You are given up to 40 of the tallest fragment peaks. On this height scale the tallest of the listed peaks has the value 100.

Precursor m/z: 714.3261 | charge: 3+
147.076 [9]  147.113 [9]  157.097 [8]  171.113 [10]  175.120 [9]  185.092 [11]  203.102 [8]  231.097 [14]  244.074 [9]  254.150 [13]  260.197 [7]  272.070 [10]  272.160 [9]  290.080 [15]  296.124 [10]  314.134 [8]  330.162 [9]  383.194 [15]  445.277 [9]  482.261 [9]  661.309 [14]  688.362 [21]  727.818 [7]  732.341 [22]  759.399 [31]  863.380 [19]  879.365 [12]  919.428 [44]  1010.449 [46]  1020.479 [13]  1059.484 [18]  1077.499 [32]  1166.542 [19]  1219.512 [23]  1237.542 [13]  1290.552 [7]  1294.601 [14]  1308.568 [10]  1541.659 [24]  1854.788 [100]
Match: GLTEVTTMAC[+57.0215]GTC[+57.0215]ANENAIK
Probability: 99%
Modifications: carbamidomethylation on C10 and carbamidomethylation on C13
Elemental formula: C85H145N25O33S3
Monoisotopic mass: 2139.9599 Da
Mass error: -1.6 ppm
Share of listed intensity explained: 45%
Protein's organism: Nematostella vectensis
Observed mass: 2139.956 Da
Stretches of unproven order: G1-L2, E4-M8, A9-C10, N15-E16, N17-A18
Peak identities: {"919.43": "y8", "1077.50": "y10", "759.40": "y7", "1219.51": "y11-H2O", "688.36": "y6", "1059.48": "y10-H2O", "383.19": "b4-H2O", "231.10": "internal TE", "1020.48": "y9", "254.15": "b3-H2O", "185.09": "internal TT-H2O", "1308.57": "y12", "171.11": "b2", "147.11": "y1", "272.16": "b3", "445.28": "y4", "482.26": "b5-H2O", "203.10": "internal TT", "1290.55": "y12-H2O", "260.20": "y2"}

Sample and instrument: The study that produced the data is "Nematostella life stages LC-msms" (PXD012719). Source species: Nematostella vectensis. Proteolytic enzyme: trypsin. Instrument of acquisition: Q Exactive. Peaks come from MaxQuant's processed lists, in which most multiply charged fragments are given as 1+.